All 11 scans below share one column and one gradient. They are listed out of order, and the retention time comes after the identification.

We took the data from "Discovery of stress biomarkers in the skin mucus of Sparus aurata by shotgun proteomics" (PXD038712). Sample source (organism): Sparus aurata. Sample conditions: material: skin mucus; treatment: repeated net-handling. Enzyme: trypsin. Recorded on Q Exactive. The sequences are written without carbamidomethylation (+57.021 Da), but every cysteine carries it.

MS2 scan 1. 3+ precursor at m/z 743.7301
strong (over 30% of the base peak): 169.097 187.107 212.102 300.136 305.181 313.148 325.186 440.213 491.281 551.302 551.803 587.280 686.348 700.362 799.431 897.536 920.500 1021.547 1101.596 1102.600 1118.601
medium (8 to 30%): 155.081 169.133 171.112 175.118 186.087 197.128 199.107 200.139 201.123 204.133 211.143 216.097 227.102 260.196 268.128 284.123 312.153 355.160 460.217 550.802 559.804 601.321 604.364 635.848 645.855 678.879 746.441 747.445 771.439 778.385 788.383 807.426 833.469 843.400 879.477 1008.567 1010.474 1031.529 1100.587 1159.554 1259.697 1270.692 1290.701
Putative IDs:
1) IPVQDFVPNTPTSTQISVTGK, probability 0.99
Annotation: 204.133 y2, 305.181 y3, 491.281 y5, 604.364 y6, 833.469 y8, 920.500 y9, 1021.547 y10, 1118.601 y11, 559.804 y11(2+), 211.143 b2, 700.362 b6, 799.431 b7, 187.107 y2-17, 1100.587 y11-18, 550.802 y11-18(2+), 601.321 y12-18(2+), 771.439 a7, 313.148 int(PNT), 325.186 int(PVQ), 440.213 int(PVQD), 587.280 int(PVQDF), 686.348 int(PVQDFV)
Recorded at 110.6 min

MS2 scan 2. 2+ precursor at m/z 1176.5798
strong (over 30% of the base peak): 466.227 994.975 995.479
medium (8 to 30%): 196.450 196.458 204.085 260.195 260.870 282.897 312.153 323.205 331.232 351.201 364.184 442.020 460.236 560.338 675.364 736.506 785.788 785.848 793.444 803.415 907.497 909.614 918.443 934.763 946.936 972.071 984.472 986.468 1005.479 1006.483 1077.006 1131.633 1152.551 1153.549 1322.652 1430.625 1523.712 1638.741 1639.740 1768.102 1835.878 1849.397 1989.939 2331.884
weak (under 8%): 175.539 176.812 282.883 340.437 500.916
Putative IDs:
1) SLYPGPVDNSGLFSDQDTQALK, probability 0.90
Annotation: 260.195 y2, 331.232 y3, 560.338 y5, 675.364 y6, 803.415 y7, 918.443 y8, 1005.479 y9, 1152.551 y10, 1322.652 y12, 1523.712 y14, 1638.741 y15, 994.975 y19(2+), 364.184 b3, 986.468 y19-17(2+), 312.153 int(PVD), 351.201 int(PGPV), 466.227 int(PGPVD), 995.479 y19(2+)+i, 1006.483 y9+i, 1153.549 y10+i, 1639.740 y15+i
Recorded at 122.6 min

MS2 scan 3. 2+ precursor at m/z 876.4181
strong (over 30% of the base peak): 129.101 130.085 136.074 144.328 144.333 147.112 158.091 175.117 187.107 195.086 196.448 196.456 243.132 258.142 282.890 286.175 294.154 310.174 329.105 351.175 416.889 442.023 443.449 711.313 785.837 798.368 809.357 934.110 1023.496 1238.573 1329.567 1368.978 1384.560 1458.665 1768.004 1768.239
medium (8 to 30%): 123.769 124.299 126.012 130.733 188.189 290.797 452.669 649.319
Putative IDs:
1) VGHGYNTLEDQDLYK, probability 0.99
Annotation: 147.112 y1, 310.174 y2, 1023.496 y8, 1238.573 y10, 1458.665 y12, 798.368 y13(2+), 294.154 b3, 351.175 b4, 1329.567 b12, 130.085 y1-17, 649.319 y5-17, 711.313 b7-18, 129.101 a2, 136.074 imm. Y
Recorded at 66.4 min

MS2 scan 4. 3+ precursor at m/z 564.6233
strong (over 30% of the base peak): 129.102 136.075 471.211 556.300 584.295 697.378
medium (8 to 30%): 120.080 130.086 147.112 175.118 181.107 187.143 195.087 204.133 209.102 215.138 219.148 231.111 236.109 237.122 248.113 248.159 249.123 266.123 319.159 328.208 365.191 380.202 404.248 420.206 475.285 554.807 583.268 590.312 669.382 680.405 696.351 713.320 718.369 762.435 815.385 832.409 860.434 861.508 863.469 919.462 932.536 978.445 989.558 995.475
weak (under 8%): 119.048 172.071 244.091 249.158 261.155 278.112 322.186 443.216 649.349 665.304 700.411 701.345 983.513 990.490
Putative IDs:
1) RGPCIIYNQDAGVTK, probability 0.99
Annotation: 147.112 y1, 248.159 y2, 404.248 y4, 475.285 y5, 590.312 y6, 718.369 y7, 832.409 y8, 995.475 y9, 471.211 b4, 236.109 b4(2+), 584.295 b5, 697.378 b6, 860.434 b7, 129.102 y1-18, 130.086 y1-17, 701.345 y7-17, 815.385 y8-17, 978.445 y9-17, 443.216 a4, 556.300 a5, 669.382 a6, 244.091 int(QD), 278.112 int(YN), 136.075 imm. Y
Recorded at 54.9 min

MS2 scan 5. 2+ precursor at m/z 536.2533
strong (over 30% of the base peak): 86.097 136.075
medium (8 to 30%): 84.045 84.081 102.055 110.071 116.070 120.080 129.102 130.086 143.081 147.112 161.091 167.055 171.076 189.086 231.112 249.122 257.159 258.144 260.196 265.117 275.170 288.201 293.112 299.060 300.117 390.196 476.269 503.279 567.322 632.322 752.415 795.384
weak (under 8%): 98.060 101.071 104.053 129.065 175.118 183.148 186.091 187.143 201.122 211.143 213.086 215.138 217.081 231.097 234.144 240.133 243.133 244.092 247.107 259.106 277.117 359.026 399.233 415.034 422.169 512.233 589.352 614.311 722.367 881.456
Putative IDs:
1) EFYELDQK, probability 0.99
Annotation: 147.112 y1, 275.170 y2, 390.196 y3, 503.279 y4, 632.322 y5, 795.384 y6, 277.117 b2, 129.102 y1-18, 130.086 y1-17, 257.159 y2-18, 258.144 y2-17, 614.311 y5-18, 259.106 b2-18, 422.169 b3-18, 102.055 a1, 249.122 a2, 215.138 int(EL-28), 243.133 int(EL), 244.092 int(DQ), 265.117 int(YE-28), 293.112 int(YE), 84.045 imm. E-18, 84.081 imm. K-17, 86.097 imm. L/I, 101.071 imm. Q, 120.080 imm. F, 136.075 imm. Y
Probably mixed in: STEYLSELK (2+), giving 189.086 b2, 260.196 y2, 476.269 y4, 589.352 y5, 752.415 y6, 881.456 y7
Recorded at 59.1 min

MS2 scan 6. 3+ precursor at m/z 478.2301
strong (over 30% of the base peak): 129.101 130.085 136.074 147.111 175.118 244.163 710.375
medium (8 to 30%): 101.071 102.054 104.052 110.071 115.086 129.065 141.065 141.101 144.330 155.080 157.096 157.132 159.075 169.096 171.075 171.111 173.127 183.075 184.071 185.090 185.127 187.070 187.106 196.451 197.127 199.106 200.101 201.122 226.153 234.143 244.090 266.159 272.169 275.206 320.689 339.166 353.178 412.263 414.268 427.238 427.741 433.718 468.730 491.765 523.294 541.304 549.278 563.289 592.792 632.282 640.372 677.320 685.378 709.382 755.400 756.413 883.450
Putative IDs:
1) M(ox)TSDVQDVEHKK, probability 0.99
Annotation: 147.111 y1, 275.206 y2, 412.263 y3, 541.304 y4, 640.372 y5, 320.689 y5(2+), 755.400 y6, 883.450 y7, 491.765 y8(2+), 549.278 y9(2+), 592.792 y10(2+), 129.101 y1-18, 130.085 y1-17, 523.294 y4-18, 433.718 y7-17(2+), 185.090 b2-64, 101.071 imm. Q, 102.054 imm. E, 104.052 imm. M, 110.071 imm. H
Recorded at 21.6 min

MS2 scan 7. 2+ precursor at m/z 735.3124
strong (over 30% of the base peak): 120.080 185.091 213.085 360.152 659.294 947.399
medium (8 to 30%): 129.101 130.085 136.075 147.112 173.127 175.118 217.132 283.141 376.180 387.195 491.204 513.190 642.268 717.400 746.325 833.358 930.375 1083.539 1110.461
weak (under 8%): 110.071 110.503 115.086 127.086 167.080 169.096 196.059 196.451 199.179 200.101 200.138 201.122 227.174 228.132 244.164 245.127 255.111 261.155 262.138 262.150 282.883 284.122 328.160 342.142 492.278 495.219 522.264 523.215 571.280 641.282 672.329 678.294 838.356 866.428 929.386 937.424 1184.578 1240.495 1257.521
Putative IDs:
1) DPFYNSSPADNDK, probability 0.99
Annotation: 147.112 y1, 262.138 y2, 376.180 y3, 491.204 y4, 659.294 y6, 746.325 y7, 833.358 y8, 947.399 y9, 1110.461 y10, 1257.521 y11, 213.085 b2, 360.152 b3, 523.215 b4, 129.101 y1-18, 130.085 y1-17, 641.282 y6-18, 642.268 y6-17, 929.386 y9-18, 930.375 y9-17, 1240.495 y11-17, 342.142 b3-18, 185.091 a2, 495.219 a4, 169.096 int(PA), 217.132 int(PF-28), 245.127 int(PF), 284.122 int(PAD), 513.190 int(PADND), 120.080 imm. F, 136.075 imm. Y
Recorded at 48.0 min

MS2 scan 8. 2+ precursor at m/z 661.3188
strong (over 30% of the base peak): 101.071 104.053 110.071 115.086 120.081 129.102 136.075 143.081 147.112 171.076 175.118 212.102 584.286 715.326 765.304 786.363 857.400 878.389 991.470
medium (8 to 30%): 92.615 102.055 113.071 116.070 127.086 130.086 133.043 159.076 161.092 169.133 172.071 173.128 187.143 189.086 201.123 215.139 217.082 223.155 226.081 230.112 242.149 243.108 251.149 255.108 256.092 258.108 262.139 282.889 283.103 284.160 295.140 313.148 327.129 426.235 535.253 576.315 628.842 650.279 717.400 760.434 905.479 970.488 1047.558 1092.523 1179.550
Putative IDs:
1) AASTLIDDCIDK, probability 0.99
Annotation: 147.112 y1, 262.139 y2, 535.253 y4, 650.279 y5, 765.304 y6, 878.389 y7, 991.470 y8, 1092.523 y9, 1179.550 y10, 143.081 b2, 230.112 b3, 129.102 y1-18, 130.086 y1-17, 212.102 b3-18, 313.148 b4-18, 426.235 b5-18, 115.086 a2, 133.043 imm. C(cam)
Recorded at 63.2 min

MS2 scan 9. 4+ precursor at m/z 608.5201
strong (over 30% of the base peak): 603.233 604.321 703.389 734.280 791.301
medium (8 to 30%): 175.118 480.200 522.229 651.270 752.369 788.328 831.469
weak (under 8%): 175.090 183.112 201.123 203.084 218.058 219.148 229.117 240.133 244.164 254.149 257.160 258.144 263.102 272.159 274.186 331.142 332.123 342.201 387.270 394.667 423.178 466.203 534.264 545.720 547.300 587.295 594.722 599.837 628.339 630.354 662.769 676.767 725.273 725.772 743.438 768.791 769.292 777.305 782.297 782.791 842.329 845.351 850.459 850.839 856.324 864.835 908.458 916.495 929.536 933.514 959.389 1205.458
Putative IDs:
1) RYSDEHGNMDFDNFVGCLVR, probability 0.99
Annotation: 175.118 y1, 274.186 y2, 387.270 y3, 547.300 y4, 604.321 y5, 703.389 y6, 850.459 y7, 522.229 b4, 651.270 b5, 788.328 b6, 394.667 b6(2+), 845.351 b7, 423.178 b7(2+), 959.389 b8, 480.200 b8(2+), 545.720 b9(2+), 1205.458 b10, 603.233 b10(2+), 676.767 b11(2+), 734.280 b12(2+), 791.301 b13(2+), 864.835 b14(2+), 257.160 y2-17, 587.295 y5-17, 594.722 b10-17(2+), 725.273 b12-18(2+), 725.772 b12-17(2+), 782.297 b13-18(2+), 782.791 b13-17(2+), 856.324 b14-17(2+), 218.058 int(GC), 263.102 int(DF), 331.142 int(GCL)
Recorded at 140.3 min

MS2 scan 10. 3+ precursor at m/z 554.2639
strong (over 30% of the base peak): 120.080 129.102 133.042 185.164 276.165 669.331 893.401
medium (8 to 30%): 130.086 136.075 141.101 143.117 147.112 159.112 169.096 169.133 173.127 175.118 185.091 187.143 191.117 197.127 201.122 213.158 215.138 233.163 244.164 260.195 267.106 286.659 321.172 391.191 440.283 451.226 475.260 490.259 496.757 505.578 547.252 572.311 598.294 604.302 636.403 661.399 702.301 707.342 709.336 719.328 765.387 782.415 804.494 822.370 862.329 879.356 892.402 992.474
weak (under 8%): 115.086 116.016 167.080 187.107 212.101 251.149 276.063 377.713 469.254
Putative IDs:
1) FAIHEALCDNVDTR, probability 0.99
Annotation: 175.118 y1, 276.165 y2, 391.191 y3, 490.259 y4, 604.302 y5, 719.328 y6, 879.356 y7, 469.254 b4, 598.294 b5, 669.331 b6, 782.415 b7, 702.301 y6-17, 862.329 y7-17, 191.117 a2, 451.226 int(AIHE), 120.080 imm. F, 133.042 imm. C(cam)
Recorded at 73.1 min

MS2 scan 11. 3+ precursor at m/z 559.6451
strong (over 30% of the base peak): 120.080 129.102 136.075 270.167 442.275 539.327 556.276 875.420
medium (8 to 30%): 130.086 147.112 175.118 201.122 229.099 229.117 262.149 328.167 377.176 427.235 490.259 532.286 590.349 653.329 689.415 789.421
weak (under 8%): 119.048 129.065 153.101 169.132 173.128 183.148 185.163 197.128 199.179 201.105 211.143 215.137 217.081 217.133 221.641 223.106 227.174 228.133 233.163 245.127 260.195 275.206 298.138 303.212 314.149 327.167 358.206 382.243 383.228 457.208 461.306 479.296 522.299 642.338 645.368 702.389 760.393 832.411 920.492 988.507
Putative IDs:
1) RFLDLDDIVESVKK, probability 0.99
Annotation: 147.112 y1, 275.206 y2, 461.306 y4, 590.349 y5, 689.415 y6, 532.286 b4, 645.368 b5, 760.393 b6, 875.420 b7, 988.507 b8, 129.102 y1-18, 130.086 y1-17, 120.080 imm. F
Recorded at 128.2 min